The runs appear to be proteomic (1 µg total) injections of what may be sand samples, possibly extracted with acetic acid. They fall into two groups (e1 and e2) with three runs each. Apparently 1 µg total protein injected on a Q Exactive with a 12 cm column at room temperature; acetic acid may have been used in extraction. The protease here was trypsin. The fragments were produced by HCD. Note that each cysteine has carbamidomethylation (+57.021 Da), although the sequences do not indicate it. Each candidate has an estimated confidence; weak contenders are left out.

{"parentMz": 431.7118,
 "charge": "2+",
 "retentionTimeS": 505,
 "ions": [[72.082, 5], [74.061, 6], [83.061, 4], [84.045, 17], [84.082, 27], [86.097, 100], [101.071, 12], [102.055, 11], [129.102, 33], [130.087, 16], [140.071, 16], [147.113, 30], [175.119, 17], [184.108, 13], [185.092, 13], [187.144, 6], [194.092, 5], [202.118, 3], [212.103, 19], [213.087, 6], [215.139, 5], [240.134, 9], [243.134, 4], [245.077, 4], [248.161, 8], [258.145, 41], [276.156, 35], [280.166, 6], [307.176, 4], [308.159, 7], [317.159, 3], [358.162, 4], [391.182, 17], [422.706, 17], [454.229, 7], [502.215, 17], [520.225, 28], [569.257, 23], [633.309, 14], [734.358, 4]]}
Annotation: y1+ +K (147.113), y2+ +E (276.156), y3+ +D (391.182), y4+ +E (520.225), y5+ +I (633.309), y5++ (317.159), y6+ +T (734.358), y1-H2O+ (129.102), y1-NH3+ (130.087), y2-H2O+ (258.145), y4-H2O+ (502.215), b2-H2O+ (212.103), b2-NH3+ (213.087), b4-H2O+ (454.229), b5-H2O+ (569.257), a1+ (101.071), a2+ (202.118), precursor-H2O++ (422.706), internal TI-CO (187.144), internal TI (215.139), internal IE (243.134), internal ED (245.077), internal IED (358.162), imm. T (74.061), imm. E-H2O (84.045), imm. K-NH3 (84.082), imm. L/I (86.097), imm. E (102.055)
First choice: QTIEDEK (prob. 99%)
Monoisotopic mass: 861.4080 Da | Error: +1.2 ppm | Intensity explained: 83% | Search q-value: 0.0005 | Order taken from the database: none